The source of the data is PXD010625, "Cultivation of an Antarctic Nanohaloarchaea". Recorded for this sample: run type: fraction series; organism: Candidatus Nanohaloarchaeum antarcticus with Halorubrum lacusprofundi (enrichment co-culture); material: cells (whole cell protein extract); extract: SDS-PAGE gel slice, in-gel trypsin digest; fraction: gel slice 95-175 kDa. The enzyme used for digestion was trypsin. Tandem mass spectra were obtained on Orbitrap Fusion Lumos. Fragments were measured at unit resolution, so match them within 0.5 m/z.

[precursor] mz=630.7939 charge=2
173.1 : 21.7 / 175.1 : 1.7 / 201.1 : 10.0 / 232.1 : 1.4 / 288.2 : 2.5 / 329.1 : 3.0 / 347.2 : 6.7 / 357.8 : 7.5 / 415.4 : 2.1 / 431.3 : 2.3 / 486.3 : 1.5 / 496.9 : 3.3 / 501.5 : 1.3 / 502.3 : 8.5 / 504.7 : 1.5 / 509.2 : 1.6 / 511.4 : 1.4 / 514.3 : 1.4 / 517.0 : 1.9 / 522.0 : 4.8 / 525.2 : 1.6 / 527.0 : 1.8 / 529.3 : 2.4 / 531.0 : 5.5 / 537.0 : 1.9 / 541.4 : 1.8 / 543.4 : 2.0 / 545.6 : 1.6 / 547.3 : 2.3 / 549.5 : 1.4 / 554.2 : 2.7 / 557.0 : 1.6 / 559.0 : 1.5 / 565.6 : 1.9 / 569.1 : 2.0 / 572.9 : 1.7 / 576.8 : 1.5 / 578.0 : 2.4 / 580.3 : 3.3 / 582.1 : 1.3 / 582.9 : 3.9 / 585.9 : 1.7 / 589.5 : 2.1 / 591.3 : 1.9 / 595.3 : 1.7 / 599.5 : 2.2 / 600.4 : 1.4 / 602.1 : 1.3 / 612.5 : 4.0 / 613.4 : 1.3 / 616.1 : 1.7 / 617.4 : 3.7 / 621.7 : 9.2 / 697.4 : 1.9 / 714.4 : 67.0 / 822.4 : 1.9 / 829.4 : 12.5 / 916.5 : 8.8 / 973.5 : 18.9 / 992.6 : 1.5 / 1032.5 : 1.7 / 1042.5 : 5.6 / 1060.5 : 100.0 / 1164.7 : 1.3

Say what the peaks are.
1060.5: y11, 714.4: y7, 173.1: a2, 973.5: y10, 829.4: y8, 201.1: b2, 621.7: prec-H2O²⁺, 916.5: y9, 502.3: y5, 357.8: y7²⁺, 1042.5: y11-H2O, 531.0: y11²⁺, 522.0: y11-H2O²⁺, 617.4: y6, 580.3: y12²⁺, 288.2: b3, 529.3: b6-H2O, 431.3: y4, 547.3: b6, 599.5: y6-H2O, 415.4: y8²⁺

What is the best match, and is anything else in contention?
TVSGSDPDANAAR
ID confidence: confident

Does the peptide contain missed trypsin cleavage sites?
Zero missed sites.

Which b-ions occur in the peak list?
b2, b3 and b6.